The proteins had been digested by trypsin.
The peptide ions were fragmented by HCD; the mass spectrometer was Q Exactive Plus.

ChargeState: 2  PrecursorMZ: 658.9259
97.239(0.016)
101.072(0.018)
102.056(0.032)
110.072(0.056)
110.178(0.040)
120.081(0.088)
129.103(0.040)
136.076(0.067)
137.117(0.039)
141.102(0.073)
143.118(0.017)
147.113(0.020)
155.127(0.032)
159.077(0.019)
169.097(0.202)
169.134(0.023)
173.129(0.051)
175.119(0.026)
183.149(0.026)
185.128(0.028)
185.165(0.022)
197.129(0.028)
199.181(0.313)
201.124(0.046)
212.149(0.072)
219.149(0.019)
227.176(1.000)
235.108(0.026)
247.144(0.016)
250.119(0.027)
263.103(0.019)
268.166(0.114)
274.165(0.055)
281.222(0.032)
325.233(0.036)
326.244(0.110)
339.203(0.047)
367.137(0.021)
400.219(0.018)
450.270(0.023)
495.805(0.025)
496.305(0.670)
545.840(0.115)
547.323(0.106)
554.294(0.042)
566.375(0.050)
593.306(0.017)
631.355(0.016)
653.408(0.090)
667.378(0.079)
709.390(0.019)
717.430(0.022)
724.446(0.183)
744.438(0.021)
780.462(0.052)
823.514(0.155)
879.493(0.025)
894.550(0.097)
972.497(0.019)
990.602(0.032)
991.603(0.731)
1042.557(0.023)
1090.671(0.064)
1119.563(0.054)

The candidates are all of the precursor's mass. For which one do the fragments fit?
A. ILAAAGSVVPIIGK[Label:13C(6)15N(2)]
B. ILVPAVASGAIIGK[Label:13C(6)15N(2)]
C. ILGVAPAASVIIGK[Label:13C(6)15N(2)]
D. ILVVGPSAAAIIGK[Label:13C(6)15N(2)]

B.

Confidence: 0.99
Fragment assignments: y1 = 155.127; y2 = 212.149; y3 = 325.233; y6 = 566.375; y7 = 653.408; y8 = 724.446; y9 = 823.514; y10 = 894.550; y11 = 991.603; y11^2+ = 496.305; y12 = 1090.671; y12^2+ = 545.840; b2 = 227.176; b3 = 326.244; y1-18 = 137.117; a2 = 199.181; int. PA-28 = 141.102; int. AS = 159.077; int. PA = 169.097; int. VP-28 = 169.134; int. AI = 185.128; int. VP = 197.129; int. VPA = 268.166; int. PAVA = 339.203